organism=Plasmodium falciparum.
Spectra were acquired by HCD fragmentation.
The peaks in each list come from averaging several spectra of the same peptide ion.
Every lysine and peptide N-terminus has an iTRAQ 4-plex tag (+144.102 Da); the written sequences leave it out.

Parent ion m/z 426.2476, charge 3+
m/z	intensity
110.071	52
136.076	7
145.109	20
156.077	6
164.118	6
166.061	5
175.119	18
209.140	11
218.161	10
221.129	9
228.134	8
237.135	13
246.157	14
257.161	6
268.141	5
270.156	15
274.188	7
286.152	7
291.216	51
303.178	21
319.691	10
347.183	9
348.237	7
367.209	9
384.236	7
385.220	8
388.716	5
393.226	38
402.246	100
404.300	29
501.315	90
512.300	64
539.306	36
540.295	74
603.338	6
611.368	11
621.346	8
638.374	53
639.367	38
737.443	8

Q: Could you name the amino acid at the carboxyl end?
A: Valine (V).

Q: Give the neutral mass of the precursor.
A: Taking the proton mass 1.00728 off the m/z and then multiplying by 3 gives 1275.721 Da.

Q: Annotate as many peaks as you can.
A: imm H at 110.07; cleaved tag at 145.11; internal VH-CO at 209.14; a1 at 218.16; internal VQ at 228.13; internal VH at 237.14; b1 at 246.16; y2-NH3 at 257.16; y2 at 274.19; y5²⁺ at 319.69; y3-H2O at 384.24; y3-NH3 at 385.22; b5²⁺ at 388.72; b2 at 393.23; y3 at 402.25; y4 at 501.32; a3 at 512.30; b3 at 540.30; a4 at 611.37; b4-H2O at 621.35; y5 at 638.37; b4 at 639.37; y6 at 737.44

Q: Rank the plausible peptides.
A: TFFVHVQRV, probability 99%

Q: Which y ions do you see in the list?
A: y2, y3, y4, y5 and y6.

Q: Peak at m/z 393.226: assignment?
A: m/z 393.226 is assigned as b2, that is, the first 2 residues (TF), charge 1+.